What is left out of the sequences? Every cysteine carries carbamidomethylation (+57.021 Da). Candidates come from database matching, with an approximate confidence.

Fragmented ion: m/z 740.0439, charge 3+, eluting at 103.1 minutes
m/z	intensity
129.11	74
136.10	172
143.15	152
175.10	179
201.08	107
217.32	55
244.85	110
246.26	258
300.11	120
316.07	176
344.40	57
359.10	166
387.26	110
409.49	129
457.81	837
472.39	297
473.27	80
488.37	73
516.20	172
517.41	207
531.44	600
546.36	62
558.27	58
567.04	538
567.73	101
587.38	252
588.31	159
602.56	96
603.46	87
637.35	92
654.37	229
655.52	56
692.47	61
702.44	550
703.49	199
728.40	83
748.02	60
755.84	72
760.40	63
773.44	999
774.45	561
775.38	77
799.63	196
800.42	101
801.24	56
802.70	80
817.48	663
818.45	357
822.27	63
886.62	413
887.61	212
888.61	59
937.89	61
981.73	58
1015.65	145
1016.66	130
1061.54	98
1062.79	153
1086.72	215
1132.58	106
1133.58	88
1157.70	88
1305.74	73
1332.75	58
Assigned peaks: none
Likeliest peptide: unknown
Measured neutral mass: 2217.110 Da

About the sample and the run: Taxonomy: Methylorubrum extorquens PA1. The sample: strain: PA1; material: bacterial cells. Digestion of the proteins employed trypsin. MS/MS on Orbitrap Fusion, fragmentation by HCD. Fragment m/z values are accurate only to about 0.5.